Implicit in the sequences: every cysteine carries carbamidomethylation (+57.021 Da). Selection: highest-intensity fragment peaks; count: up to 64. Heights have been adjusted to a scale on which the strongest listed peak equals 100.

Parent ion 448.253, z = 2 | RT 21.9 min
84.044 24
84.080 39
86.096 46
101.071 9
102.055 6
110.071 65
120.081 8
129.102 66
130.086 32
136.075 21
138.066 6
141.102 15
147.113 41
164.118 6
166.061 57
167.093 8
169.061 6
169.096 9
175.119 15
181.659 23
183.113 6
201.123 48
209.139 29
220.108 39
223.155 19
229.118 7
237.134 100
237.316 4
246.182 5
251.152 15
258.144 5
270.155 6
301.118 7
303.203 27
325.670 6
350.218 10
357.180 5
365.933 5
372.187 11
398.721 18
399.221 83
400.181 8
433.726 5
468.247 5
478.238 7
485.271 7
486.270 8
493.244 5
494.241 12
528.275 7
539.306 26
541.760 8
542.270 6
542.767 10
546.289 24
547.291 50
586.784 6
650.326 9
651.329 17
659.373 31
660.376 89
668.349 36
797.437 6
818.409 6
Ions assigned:
  84.080 imm. K-NH3
  86.096 imm. L/I
  110.071 imm. H
  129.102 y1-H2O
  130.086 y1-NH3
  147.113 y1
  209.139 a2
  237.134 b2
  246.182 y2
  303.203 y3
  325.670 b7++
  350.218 b3
  357.180 internal IGAD
  398.721 y8++
  528.275 y6-H2O
  546.289 y6
  650.326 b7
  659.373 y7
Best candidate: VHIGADGVK 99%
Modifications: none
Monoisotopic mass: 894.4923 Da
Bonds covered: 6 of 8
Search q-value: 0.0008
Protein: AHNAK nucleoprotein (Ahnak, E9Q616)
Taxon: Mus musculus
Observed mass: 894.491 Da

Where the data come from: The sample was sourced from Mus musculus. Sample details: material: keratinocytes; genotype: Cre-inducible TurboID-MAP3K1 transgenic. The proteins had been digested by trypsin. Run on Orbitrap Eclipse, fragmented with HCD.